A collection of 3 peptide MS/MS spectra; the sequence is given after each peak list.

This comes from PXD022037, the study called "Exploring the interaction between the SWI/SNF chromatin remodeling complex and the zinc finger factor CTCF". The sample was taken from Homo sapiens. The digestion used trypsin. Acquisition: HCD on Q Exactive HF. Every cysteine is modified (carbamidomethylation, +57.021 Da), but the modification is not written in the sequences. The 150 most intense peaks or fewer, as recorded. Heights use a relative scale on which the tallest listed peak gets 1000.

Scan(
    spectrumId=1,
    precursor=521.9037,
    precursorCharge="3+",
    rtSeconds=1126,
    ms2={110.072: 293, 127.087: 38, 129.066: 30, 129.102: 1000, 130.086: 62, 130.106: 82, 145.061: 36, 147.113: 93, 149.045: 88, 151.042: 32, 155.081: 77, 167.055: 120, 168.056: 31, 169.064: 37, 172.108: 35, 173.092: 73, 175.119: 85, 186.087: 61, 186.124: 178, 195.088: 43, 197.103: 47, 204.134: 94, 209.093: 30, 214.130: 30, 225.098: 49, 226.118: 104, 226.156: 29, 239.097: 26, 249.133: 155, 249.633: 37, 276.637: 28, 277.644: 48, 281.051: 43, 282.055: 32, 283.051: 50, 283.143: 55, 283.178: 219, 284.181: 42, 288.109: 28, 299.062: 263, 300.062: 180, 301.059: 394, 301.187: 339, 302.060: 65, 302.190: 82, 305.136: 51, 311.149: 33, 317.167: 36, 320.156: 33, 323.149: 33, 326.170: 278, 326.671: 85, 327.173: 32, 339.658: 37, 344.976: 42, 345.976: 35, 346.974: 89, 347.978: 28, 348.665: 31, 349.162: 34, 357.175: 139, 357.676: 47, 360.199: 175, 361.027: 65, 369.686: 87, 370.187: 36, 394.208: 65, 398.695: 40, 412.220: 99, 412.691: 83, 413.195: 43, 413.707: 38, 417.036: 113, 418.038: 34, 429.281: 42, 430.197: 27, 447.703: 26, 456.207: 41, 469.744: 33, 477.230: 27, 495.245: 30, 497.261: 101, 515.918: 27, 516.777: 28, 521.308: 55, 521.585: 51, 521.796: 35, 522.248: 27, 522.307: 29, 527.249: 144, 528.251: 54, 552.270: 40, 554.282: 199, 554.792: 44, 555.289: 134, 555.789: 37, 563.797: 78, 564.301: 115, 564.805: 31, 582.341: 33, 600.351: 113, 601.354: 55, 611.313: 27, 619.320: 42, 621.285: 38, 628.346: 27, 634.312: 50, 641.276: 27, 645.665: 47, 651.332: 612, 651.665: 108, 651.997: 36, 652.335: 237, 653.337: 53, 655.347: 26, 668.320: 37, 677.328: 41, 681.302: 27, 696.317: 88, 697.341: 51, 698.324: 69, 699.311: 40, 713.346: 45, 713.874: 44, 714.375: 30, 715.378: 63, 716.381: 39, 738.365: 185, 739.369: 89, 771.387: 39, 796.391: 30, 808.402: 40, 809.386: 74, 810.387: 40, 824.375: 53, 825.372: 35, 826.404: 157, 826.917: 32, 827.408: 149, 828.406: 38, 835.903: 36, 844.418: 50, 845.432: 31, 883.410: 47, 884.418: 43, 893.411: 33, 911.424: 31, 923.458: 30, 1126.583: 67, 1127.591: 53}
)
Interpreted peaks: y1 = 175.119, y3 = 360.199, y4 = 497.261, y4²⁺ = 249.133, y5 = 554.282, y5²⁺ = 277.644, y6 = 651.332, y6²⁺ = 326.170, y7 = 738.365, y7²⁺ = 369.686, y13²⁺ = 621.285, b2 = 186.087, b3 = 323.149, y6-NH3 = 634.312, y14-NH3²⁺ = 681.302, b2-NH3 = 169.064, b3-H2O = 305.136, PGHG internal = 349.162, H immonium = 110.072, y4²⁺ isotope = 249.633, y6²⁺ isotope = 326.671, y6²⁺ 2nd isotope = 327.173, y7²⁺ isotope = 370.187, y5 isotope = 555.289, y6 isotope = 652.335, y6 2nd isotope = 653.337, y7 isotope = 739.369
Proposed sequence: GQHSSGSGQSPGHGQR (prob. 99%)
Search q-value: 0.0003; Protein: Hornerin (HRNR, Q86YZ3)

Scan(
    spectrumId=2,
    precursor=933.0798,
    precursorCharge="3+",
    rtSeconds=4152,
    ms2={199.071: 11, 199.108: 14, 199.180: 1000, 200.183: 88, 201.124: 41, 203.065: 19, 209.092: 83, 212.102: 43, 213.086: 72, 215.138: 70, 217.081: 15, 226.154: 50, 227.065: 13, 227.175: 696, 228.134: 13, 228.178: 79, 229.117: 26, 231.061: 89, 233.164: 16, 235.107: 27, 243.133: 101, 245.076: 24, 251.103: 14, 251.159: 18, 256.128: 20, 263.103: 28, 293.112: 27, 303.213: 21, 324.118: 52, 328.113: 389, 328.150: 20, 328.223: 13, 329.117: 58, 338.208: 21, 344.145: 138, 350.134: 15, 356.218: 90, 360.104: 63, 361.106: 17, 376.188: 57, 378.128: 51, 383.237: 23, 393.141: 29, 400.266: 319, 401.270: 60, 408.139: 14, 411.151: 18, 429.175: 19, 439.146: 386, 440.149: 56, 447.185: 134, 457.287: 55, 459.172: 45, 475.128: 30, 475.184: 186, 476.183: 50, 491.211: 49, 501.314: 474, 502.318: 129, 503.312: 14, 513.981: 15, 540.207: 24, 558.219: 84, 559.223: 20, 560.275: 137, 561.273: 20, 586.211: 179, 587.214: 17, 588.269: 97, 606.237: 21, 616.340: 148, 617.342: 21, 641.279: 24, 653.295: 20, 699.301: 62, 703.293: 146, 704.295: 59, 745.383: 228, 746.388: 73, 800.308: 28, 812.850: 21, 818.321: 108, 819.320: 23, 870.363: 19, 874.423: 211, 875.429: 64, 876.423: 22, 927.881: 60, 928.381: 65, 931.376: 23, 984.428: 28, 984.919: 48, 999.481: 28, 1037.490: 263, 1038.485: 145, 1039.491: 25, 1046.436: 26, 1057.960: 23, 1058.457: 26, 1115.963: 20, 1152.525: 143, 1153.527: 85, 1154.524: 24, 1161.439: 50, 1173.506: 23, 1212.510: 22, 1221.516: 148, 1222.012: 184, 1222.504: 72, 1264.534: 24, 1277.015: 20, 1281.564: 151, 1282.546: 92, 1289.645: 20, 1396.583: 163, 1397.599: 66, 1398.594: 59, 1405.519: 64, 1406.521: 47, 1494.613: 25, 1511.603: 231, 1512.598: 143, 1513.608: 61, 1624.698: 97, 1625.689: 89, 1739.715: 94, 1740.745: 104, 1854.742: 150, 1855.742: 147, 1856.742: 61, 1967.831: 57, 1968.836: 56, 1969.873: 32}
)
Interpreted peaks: y2 = 303.213, y3 = 400.266, y4 = 501.314, y4²⁺ = 251.159, y5 = 616.340, y6 = 745.383, y7 = 874.423, y8 = 1037.490, y9 = 1152.525, y10 = 1281.564, y10²⁺ = 641.279, y11 = 1396.583, y12 = 1511.603, y13 = 1624.698, y13²⁺ = 812.850, y14 = 1739.715, y14²⁺ = 870.363, y15 = 1854.742, y15²⁺ = 927.881, y16 = 1967.831, y16²⁺ = 984.428, y17²⁺ = 1057.960, y20²⁺ = 1221.516, b2 = 227.175, b3 = 356.218, y3-NH3 = 383.237, y10-NH3 = 1264.534, y20-H2O²⁺ = 1212.510, y21-H2O²⁺ = 1277.015, b3-H2O = 338.208, a2 = 199.180, a3 = 328.223, DT-H2O internal = 199.071, TP internal = 199.108, LD-CO internal = 201.124, DD-CO internal = 203.065, PD internal = 213.086, LE-CO internal = 215.138, DT internal = 217.081, PK internal = 226.154, DE-H2O internal = 227.065, LD internal = 229.117, DD internal = 231.061, DF-CO internal = 235.107, LE internal = 243.133, DE internal = 245.076, DF internal = 263.103, YE internal = 293.112, PDD internal = 328.113, LDD internal = 344.145, DDE internal = 360.104, DFL internal = 376.188, DDF internal = 378.128, EDY internal = 408.139, DDLD internal = 459.172, DDED internal = 475.128, PDDF internal = 475.184, DDFL internal = 491.211, PDDFL internal = 588.269, PDDFLD internal = 703.293, a2 isotope = 200.183, b2 isotope = 228.178, PDD internal isotope = 329.117, DDE internal isotope = 361.106, y3 isotope = 401.270, PDDF internal isotope = 476.183, y4 isotope = 502.318, y5 isotope = 617.342, PDDFLD internal isotope = 704.295, y6 isotope = 746.388, y7 isotope = 875.429, y15²⁺ isotope = 928.381, y8 isotope = 1038.485, y8 2nd isotope = 1039.491, y17²⁺ isotope = 1058.457, y9 isotope = 1153.527, y9 2nd isotope = 1154.524, y20²⁺ isotope = 1222.012, y20²⁺ 2nd isotope = 1222.504, y12 isotope = 1512.598, y12 2nd isotope = 1513.608, y13 isotope = 1625.689, y15 isotope = 1855.742, y15 2nd isotope = 1856.742, y16 isotope = 1968.836
Proposed sequence: ILEPDDFLDDLDDEDYEEDTPKR (prob. 99%)
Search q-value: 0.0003; Protein: Zinc finger protein ubi-d4 (DPF2, Q92785)

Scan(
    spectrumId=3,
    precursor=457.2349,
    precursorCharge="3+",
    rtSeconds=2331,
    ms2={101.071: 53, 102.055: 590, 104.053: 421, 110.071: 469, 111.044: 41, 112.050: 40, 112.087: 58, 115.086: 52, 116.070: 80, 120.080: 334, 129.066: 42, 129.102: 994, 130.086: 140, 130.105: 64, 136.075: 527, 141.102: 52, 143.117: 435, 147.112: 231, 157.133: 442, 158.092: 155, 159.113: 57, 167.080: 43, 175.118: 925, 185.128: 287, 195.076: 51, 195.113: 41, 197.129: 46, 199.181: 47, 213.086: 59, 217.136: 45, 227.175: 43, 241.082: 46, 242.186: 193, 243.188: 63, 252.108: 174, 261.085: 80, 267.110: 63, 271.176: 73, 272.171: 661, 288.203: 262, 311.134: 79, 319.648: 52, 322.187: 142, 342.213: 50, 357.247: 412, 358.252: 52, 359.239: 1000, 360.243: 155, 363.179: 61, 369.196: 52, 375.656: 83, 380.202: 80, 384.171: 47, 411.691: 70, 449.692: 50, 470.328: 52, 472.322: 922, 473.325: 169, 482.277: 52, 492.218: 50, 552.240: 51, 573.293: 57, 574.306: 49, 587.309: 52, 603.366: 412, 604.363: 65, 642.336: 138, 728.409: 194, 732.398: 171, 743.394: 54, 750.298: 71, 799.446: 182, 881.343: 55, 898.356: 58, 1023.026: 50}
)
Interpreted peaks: y1 = 175.118, y2 = 288.203, y3 = 359.239, y4 = 472.322, y5 = 603.366, y6 = 732.398, b3 = 380.202, b5²⁺ = 319.648, b6²⁺ = 384.171, b7 = 898.356, b7²⁺ = 449.692, y1-NH3 = 158.092, y2-NH3 = 271.176, y3-NH3 = 342.213, b3-NH3 = 363.179, b4-NH3 = 492.218, b5-NH3²⁺ = 311.134, b6-NH3 = 750.298, b6-NH3²⁺ = 375.656, b7-NH3 = 881.343, LA-CO internal = 157.133, LA internal = 185.128, NH internal = 252.108, HE internal = 267.110, E immonium = 102.055, M immonium = 104.053, H immonium = 110.071, R-NH3 immonium = 112.087, y3 isotope = 360.243, y4 isotope = 473.325
Proposed sequence: KNHEEEMLALR (prob. 99%)
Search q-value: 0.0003; Protein: Keratin, type I cytoskeletal 16 (KRT16, P08779)